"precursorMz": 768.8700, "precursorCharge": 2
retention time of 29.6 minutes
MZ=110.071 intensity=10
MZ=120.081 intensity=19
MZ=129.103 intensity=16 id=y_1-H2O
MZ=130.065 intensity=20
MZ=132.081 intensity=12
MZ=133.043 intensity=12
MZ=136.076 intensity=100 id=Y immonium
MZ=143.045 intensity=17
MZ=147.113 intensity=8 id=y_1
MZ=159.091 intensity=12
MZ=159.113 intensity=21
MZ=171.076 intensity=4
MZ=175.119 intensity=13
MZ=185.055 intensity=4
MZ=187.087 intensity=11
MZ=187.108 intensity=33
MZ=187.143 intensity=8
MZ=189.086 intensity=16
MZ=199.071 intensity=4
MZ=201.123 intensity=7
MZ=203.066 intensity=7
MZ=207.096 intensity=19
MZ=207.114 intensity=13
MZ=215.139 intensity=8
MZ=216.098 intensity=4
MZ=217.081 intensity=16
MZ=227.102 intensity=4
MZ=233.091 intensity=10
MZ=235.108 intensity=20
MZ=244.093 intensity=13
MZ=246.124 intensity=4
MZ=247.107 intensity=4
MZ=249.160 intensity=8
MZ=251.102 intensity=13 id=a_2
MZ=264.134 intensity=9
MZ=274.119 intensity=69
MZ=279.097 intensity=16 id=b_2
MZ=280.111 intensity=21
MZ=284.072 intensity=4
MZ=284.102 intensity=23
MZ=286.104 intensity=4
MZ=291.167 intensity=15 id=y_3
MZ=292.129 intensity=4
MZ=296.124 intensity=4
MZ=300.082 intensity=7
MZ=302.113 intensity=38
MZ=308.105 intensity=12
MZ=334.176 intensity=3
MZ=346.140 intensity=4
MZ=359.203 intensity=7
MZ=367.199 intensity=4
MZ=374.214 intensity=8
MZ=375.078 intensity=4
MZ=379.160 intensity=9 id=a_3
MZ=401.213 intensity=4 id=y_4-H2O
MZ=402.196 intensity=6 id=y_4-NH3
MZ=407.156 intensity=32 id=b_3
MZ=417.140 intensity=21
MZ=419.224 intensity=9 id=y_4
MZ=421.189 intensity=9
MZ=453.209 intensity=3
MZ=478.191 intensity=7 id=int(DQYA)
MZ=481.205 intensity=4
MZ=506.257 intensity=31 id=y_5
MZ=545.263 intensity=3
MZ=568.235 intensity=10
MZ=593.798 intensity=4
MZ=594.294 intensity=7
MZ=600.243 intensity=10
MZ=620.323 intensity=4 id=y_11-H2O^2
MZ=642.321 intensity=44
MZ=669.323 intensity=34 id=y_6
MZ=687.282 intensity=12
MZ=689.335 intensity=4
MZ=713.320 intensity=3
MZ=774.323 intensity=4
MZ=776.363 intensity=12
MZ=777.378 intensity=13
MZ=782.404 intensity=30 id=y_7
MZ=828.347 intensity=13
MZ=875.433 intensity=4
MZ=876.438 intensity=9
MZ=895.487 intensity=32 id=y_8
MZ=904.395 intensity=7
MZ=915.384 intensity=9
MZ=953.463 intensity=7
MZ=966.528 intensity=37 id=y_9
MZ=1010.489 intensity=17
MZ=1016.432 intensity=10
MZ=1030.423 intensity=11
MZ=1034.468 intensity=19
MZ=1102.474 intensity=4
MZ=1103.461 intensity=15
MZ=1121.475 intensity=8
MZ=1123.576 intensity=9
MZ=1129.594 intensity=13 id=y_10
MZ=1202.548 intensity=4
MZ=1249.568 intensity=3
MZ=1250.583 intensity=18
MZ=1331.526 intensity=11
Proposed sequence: YDQYALLYSQGSK via the M+1 peak
Est. probability: 0.90
Other possibilities: -
Formula: C70H102N16O23 | Intensity explained: 31% | Bond coverage: 10 of 12 | Organism: Homo sapiens | Residues the ladder does not order: Y1-D2, G11-S12

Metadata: Sample origin: Homo sapiens. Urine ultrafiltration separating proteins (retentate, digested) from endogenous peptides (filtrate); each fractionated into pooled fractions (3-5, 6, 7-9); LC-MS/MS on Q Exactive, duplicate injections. Sample details: material: urine; clinical group: healthy; extract: protein fraction (ultrafiltration retentate, digested); fraction: fraction 3-5; method: LC-MS/MS, Q Exactive. Frag. method: HCD.